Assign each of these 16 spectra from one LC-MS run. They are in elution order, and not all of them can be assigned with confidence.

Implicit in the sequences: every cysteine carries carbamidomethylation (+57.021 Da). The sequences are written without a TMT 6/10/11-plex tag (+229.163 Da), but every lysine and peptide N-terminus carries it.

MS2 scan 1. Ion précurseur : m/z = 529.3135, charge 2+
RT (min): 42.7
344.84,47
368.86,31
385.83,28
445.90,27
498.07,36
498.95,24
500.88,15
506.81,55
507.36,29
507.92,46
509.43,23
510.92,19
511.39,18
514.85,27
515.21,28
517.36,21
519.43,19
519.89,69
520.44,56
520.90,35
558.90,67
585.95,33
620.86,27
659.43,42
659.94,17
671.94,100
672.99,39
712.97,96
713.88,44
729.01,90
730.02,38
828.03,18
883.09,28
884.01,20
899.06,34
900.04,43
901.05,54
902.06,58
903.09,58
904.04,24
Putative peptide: DTLLGPGR
Probability: 95%
Theoretical neutral mass: 1056.6130 Da | Mass error: -0.6 ppm | Protein: L-dopachrome tautomerase (DCT, P40126) | Organism: Homo sapiens
Matched peaks: y4 at 385.83, y7 at 712.97, b1 at 344.84, b2 at 445.90, b3 at 558.90, b4 at 671.94, b5 at 729.01, b7 at 883.09, p-H2O^2+ at 519.89, b4 isotope at 672.99, y7 isotope at 713.88, b5 isotope at 730.02, b7 isotope at 884.01

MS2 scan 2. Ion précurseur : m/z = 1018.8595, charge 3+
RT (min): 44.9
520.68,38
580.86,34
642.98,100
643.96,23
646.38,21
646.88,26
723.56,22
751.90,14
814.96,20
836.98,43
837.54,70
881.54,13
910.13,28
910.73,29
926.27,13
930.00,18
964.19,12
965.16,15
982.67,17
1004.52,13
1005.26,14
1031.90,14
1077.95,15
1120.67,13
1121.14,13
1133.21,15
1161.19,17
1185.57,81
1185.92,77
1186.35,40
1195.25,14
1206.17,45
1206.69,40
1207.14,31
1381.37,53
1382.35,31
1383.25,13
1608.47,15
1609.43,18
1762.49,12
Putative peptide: KGDTGEDGYP[Oxidation]GGPGPP[Oxidation]GPIGDP[Oxidation]GPK
Probability: 25%
Runners-up: KGDTGEDGYPGGP[Oxidation]GPP[Oxidation]GPIGDP[Oxidation]GPK (10%)
Too few site-determining ions to place the modification firmly.
Matched peaks under the best match: y4 at 642.98, y6 at 814.96, y10 at 1195.25, y11^2+ at 646.88, y13^2+ at 723.56, y16^2+ at 837.54, y19^2+ at 1005.26, b7 at 1161.19, b7^2+ at 580.86, b9 at 1381.37, b12 at 1608.47, b14 at 1762.49, b14^2+ at 881.54, b15^2+ at 930.00, b19^2+ at 1120.67, b21^2+ at 1206.69, a7 at 1133.21, b9 isotope at 1382.35, b12 isotope at 1609.43

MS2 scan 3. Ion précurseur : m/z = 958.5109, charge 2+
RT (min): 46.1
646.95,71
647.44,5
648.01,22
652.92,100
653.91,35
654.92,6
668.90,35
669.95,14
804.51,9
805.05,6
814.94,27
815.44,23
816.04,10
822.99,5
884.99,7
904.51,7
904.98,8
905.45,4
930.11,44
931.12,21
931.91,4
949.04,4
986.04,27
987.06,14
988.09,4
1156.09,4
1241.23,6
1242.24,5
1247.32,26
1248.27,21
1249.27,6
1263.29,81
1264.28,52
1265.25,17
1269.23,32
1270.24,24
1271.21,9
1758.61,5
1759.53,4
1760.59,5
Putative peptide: GPPGDP[Oxidation]GYP[Oxidation]GIP[Oxidation]GTK
Probability: 30%
Runners-up: GPP[Oxidation]GDPGYP[Oxidation]GIP[Oxidation]GTK (5%)
Too few site-determining ions to place the modification firmly.
Matched peaks under the best match: y4 at 646.95, y7 at 930.11, y10 at 1263.29, y14^2+ at 814.94, b5 at 652.92, b7 at 822.99, b8 at 986.04, b10 at 1156.09, b11 at 1269.23, b7-H2O at 805.05, a11 at 1241.23, p-H2O^2+ at 949.04, b5 isotope at 653.91, y7 isotope at 931.12, b8 isotope at 987.06, y10 isotope at 1264.28, b11 isotope at 1270.24

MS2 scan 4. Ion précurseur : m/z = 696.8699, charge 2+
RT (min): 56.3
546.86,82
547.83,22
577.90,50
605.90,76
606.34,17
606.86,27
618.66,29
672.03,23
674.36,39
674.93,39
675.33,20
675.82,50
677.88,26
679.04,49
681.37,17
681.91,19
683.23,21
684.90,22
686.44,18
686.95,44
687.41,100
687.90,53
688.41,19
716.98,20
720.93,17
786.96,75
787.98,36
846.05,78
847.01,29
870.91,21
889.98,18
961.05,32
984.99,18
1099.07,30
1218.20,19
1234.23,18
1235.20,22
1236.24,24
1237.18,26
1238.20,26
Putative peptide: no confident match

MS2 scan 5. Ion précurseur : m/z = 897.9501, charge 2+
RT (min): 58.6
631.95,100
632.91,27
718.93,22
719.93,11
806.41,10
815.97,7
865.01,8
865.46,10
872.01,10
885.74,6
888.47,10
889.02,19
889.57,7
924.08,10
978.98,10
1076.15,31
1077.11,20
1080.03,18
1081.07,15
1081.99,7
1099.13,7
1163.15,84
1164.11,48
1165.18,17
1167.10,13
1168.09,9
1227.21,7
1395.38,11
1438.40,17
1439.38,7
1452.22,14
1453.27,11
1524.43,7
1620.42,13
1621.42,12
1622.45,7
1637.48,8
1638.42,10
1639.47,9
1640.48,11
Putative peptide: ISSDSPPSVQFMN[Deamidated]R
Probability: 85%
Runners-up: ISSDSPPSVQ[Deamidated]FMNR (5%)
Too few site-determining ions to place the modification firmly.
Theoretical neutral mass: 1793.8821 Da | Mass error: +2.0 ppm | Protein: C-X-C motif chemokine 16 (CXCL16, Q9H2A7) | Organism: Homo sapiens
Matched peaks under the best match: y8 at 978.98, y9 at 1076.15, y10 at 1163.15, y13 at 1452.22, b4 at 631.95, b5 at 718.93, b6 at 815.97, b9 at 1099.13, b10 at 1227.21, b13 at 1620.42, y7-NH3 at 865.01, p-H2O^2+ at 888.47, b4 isotope at 632.91, b5 isotope at 719.93, y9 isotope at 1077.11, y10 isotope at 1164.11, y13 isotope at 1453.27, b13 isotope at 1621.42

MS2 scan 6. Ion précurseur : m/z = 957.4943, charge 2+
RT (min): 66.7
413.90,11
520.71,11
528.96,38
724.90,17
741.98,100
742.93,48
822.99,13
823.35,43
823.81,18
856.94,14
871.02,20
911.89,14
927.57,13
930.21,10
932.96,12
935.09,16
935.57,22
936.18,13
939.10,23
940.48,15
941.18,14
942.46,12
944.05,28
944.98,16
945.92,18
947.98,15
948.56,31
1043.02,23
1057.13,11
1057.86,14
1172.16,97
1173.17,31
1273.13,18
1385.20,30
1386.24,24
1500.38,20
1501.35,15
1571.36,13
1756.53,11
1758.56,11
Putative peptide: LAN[Deamidated]LTQGEDQYYLR
Probability: 80%
Runners-up: LANLTQ[Deamidated]GEDQYYLR (5%)
Too few site-determining ions to place the modification firmly.
Protein: Clusterin (CLU, P10909) | Organism: Homo sapiens
Matched peaks under the best match: y5 at 741.98, y6 at 856.94, y8 at 1043.02, y11 at 1385.20, y12 at 1500.38, y13 at 1571.36, b2 at 413.90, b3 at 528.96, b6 at 871.02, b8 at 1057.13, b9 at 1172.16, p-H2O^2+ at 948.56, b9 isotope at 1173.17, y11 isotope at 1386.24, y12 isotope at 1501.35

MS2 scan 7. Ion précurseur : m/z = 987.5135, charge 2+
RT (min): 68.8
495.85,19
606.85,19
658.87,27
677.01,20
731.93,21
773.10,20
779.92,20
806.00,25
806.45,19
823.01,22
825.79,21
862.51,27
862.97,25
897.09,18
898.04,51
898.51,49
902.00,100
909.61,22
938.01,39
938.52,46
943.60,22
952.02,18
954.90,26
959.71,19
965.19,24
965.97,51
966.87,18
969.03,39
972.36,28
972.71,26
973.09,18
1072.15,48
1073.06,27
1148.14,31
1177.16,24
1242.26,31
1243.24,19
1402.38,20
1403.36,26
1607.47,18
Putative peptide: GSGLTQEPGSVGQLALAC
Probability: 50%
Matched peaks: y7 at 731.93, y11 at 1072.15, b6 at 773.10, b7 at 902.00, b11 at 1242.26, y11 isotope at 1073.06, b11 isotope at 1243.24

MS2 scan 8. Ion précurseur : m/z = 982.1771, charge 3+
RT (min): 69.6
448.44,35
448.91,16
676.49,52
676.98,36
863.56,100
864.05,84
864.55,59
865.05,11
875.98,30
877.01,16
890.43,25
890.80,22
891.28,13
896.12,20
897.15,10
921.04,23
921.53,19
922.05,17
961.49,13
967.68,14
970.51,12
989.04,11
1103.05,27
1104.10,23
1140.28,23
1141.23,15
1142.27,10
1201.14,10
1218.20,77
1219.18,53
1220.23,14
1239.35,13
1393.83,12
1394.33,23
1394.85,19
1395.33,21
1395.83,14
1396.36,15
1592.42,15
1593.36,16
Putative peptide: TSQNSELNN[Deamidated]MQDLVEDYKK
Probability: 50%
Runners-up: TSQNSELN[Deamidated]NMQDLVEDYKK (20%); TSQN[Deamidated]SELNNMQDLVEDYKK (10%); TSQ[Deamidated]NSELNNMQDLVEDYKK (5%)
Too few site-determining ions to place the modification firmly.
Protein: Keratin, type II cytoskeletal 2 epidermal (KRT2, P35908) | Organism: Homo sapiens
Matched peaks under the best match: y3 at 896.12, y3^2+ at 448.44, y5 at 1140.28, y6 at 1239.35, y7^2+ at 676.49, y10^2+ at 863.56, y11^2+ at 921.04, b6 at 875.98, b7 at 989.04, b8 at 1103.05, b9 at 1218.20, b12 at 1592.42, b15^2+ at 967.68, b6 isotope at 877.01, y3 isotope at 897.15, b8 isotope at 1104.10, y5 isotope at 1141.23, b9 isotope at 1219.18, b12 isotope at 1593.36

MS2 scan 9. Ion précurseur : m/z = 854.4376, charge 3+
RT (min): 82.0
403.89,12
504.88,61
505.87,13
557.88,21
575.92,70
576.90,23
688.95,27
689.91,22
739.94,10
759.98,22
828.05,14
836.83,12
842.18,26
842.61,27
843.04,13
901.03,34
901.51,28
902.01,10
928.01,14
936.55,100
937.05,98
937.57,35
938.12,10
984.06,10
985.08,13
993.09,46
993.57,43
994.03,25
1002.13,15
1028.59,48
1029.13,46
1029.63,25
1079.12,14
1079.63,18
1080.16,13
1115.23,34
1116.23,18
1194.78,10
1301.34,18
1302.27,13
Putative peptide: VQEQ[Deamidated]LSSLWEENQALATQTR
Probability: 35%
Runners-up: VQ[Deamidated]EQLSSLWEENQALATQTR (30%); VQEQLSSLWEENQ[Deamidated]ALATQTR (10%)
Too few site-determining ions to place the modification firmly.
Matched peaks under the best match: y3 at 403.89, y4 at 504.88, y5 at 575.92, y6 at 688.95, y7 at 759.98, b8 at 1115.23, b9 at 1301.34, b13^2+ at 901.03, b14^2+ at 936.55, b15^2+ at 993.09, b16^2+ at 1028.59, b17^2+ at 1079.63, b5 or b12-H2O^2+ at 828.05, b7-NH3 or y9-NH3 at 985.08, y9 or b7 at 1002.13, y4 isotope at 505.87, y5 isotope at 576.90, b8 isotope at 1116.23, b9 isotope at 1302.27

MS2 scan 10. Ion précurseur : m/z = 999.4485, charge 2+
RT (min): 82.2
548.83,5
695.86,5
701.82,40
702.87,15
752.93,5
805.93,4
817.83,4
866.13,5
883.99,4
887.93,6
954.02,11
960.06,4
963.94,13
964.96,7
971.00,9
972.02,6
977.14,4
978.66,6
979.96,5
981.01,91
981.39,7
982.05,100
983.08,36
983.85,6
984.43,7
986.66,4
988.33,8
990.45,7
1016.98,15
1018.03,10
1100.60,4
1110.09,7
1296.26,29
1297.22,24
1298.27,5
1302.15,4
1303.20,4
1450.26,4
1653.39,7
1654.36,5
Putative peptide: DGFFGLDQ[Deamidated]ADYFGCR
Probability: 98%
Theoretical neutral mass: 1996.8828 Da | Mass error: -0.2 ppm | Protein: Laminin subunit alpha-5 (LAMA5, O15230) | Organism: Homo sapiens
Matched peaks: y5 at 701.82, y7 at 887.93, y8 at 1016.98, y11 at 1302.15, y14 at 1653.39, b3 at 548.83, b4 at 695.86, b5 at 752.93, b6 at 866.13, b7 at 981.01, b8 at 1110.09, b10 at 1296.26, y5 isotope at 702.87, y8 isotope at 1018.03, b10 isotope at 1297.22, y11 isotope at 1303.20, y14 isotope at 1654.36

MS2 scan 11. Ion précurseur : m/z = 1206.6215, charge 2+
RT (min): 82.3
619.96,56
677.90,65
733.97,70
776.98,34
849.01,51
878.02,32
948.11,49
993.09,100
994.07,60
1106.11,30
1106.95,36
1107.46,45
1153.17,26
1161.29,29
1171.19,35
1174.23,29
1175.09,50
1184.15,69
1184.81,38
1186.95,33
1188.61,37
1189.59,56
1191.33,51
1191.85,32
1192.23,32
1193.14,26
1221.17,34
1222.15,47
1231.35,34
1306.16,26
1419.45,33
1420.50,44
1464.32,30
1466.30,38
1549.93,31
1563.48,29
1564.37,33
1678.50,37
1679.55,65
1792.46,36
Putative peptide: TFAEVTDLDNEVN[Deamidated]NMLK
Probability: 55%
Runners-up: TFAEVTDLDNEVNN[Deamidated]MLK (45%)
Too few site-determining ions to place the modification firmly.
Protein: Laminin subunit gamma-1 (LAMC1, P11047) | Organism: Homo sapiens
Matched peaks under the best match: y3 at 619.96, y4 at 733.97, y5 at 849.01, y6 at 948.11, y8 at 1191.33, y9 at 1306.16, y10 at 1419.45, b4 at 677.90, b5 at 776.98, b6 at 878.02, b7 at 993.09, b8 at 1106.11, b9 at 1221.17, b11 at 1464.32, b12 at 1563.48, b13 at 1678.50, b14 at 1792.46, y8-NH3 at 1174.23, b7 isotope at 994.07, b12 isotope at 1564.37

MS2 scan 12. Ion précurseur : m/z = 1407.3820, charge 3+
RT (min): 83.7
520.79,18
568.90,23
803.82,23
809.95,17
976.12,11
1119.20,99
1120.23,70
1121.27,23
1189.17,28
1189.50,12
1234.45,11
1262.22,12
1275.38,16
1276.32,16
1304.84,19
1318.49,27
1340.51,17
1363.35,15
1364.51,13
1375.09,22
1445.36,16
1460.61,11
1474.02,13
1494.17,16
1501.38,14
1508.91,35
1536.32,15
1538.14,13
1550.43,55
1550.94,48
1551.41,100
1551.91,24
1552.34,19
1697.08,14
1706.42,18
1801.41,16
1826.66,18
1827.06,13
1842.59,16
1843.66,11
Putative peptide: VERATVYSVEQDN[Deamidated]DLELADAYYLGGVPPDQLPPSLR
Probability: 15%
Runners-up: VERATVYSVEQDNDLELADAYYLGGVPPDQ[Deamidated]LPPSLR (10%); VERATVYSVEQDNDLELADAYYLGGVPPDQLPPSLR selected as M+1 (10%)
Matched peaks under the best match: y5 at 568.90, y10 at 1119.20, y12 at 1275.38, y14 at 1445.36, y17 at 1842.59, b9 at 1234.45, b10 at 1363.35, b12^2+ at 803.82, b19^2+ at 1189.17, b25^2+ at 1501.38, b26^2+ at 1551.41, b31^2+ at 1826.66, b29-NH3^2+ or b29-H2O^2+ at 1697.08, y10 isotope at 1120.23, b10 isotope at 1364.51, y17 isotope at 1843.66

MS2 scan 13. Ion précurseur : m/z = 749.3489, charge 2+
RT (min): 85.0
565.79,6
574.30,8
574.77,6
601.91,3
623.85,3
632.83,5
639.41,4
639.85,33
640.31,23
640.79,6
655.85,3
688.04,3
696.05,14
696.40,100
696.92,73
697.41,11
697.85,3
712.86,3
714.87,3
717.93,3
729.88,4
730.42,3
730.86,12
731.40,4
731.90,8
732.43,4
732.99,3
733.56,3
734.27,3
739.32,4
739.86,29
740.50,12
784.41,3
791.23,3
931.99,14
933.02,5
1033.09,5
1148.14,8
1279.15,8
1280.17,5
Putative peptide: NECLWTDMLS
Probability: 80%
Matched peaks: y5 at 565.79, b3 at 632.83, b5 at 931.99, b6 at 1033.09, b7 at 1148.14, b8 at 1279.15, a4 at 717.93, p-H2O^2+ at 739.86, b5 isotope at 933.02, b8 isotope at 1280.17

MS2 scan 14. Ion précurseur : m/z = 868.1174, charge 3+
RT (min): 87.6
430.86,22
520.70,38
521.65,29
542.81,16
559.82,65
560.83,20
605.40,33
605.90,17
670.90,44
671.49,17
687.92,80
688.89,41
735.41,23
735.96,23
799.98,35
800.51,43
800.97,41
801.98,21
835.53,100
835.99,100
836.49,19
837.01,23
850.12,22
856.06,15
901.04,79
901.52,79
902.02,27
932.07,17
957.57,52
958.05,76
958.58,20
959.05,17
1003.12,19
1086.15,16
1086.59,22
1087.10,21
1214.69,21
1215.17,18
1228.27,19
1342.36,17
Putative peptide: AQQLLAN[Deamidated]STALEEAMLQEQQR
Probability: 60%
Runners-up: AQQ[Deamidated]LLANSTALEEAMLQEQQR (10%); AQ[Deamidated]QLLANSTALEEAMLQEQQR (10%)
Too few site-determining ions to place the modification firmly.
Matched peaks under the best match: y3 at 430.86, y4 at 559.82, y5 at 687.92, y6 at 800.97, y7 at 932.07, y8 at 1003.12, y19^2+ at 1087.10, b10 at 1228.27, b11^2+ at 670.90, b12^2+ at 735.96, b13^2+ at 800.51, b14^2+ at 835.99, b15^2+ at 901.04, b16^2+ at 958.05, b18^2+ at 1086.59, b20^2+ at 1214.69, y4-NH3 at 542.81, b10-H2O^2+ at 605.40, y4 isotope at 560.83, y5 isotope at 688.89, y6 isotope at 801.98

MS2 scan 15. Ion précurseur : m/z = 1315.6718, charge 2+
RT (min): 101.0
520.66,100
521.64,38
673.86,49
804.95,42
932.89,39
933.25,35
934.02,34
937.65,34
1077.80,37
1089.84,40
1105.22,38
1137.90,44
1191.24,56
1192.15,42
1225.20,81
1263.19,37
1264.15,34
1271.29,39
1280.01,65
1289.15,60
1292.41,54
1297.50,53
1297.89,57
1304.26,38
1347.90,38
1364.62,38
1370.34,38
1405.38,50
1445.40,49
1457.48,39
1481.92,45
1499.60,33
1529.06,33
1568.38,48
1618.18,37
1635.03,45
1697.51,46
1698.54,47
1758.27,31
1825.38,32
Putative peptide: SDLEMQYETLQ[Deamidated]EELMALK
Probability: 35%
Matched peaks: y8 at 1191.24, y9 at 1304.26, y10 at 1405.38, y12 at 1697.51, b4 at 673.86, b5 at 804.95, b8 at 1225.20, b11 at 1568.38, y6 or b6 at 933.25, y8 isotope at 1192.15, y12 isotope at 1698.54

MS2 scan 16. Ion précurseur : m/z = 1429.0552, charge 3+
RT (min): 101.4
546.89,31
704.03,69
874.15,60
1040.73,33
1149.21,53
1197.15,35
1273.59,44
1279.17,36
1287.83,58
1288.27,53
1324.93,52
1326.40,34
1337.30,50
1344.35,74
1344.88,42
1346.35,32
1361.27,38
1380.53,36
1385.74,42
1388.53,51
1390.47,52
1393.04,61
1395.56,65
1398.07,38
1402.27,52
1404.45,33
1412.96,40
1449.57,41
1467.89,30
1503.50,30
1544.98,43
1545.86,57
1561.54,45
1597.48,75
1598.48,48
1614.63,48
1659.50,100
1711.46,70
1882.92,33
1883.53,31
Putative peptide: DSDMDYIQTDAIIN[Deamidated]YGN[Deamidated]SGGPLVNLDGEVIGINTLK
Probability: 15%
Runners-up: DSDMDYIQTDAIIN[Deamidated]YGNSGGPLVN[Deamidated]LDGEVIGINTLK (10%); DSDMDYIQTDAIINYGN[Deamidated]SGGPLVN[Deamidated]LDGEVIGINTLK (5%)
Too few site-determining ions to place the modification firmly.
Matched peaks under the best match: y4 at 704.03, y6 at 874.15, y13 at 1614.63, y21^2+ at 1149.21, y23^2+ at 1287.83, y24^2+ at 1344.35, y28^2+ at 1544.98, b3 at 546.89, b8 at 1197.15, b12 at 1597.48, b24^2+ at 1393.04, b25^2+ at 1449.57, b12 isotope at 1598.48

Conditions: The origin of the sample is Homo sapiens. Lens capsule and aqueous humor from cataract surgery patients with exfoliation syndrome or exfoliation glaucoma were compared with cataract controls using TMT proteomics. The aim was to define the composition of exfoliation material and find biomarkers. Sample details: material: lens capsule; fraction: 21% acetonitrile elution step. Enzyme used for proteolysis: trypsin. The measurements used Orbitrap Fusion as the mass spectrometer and CID for fragmentation. Fragments were measured at unit resolution, so match them within 0.5 m/z.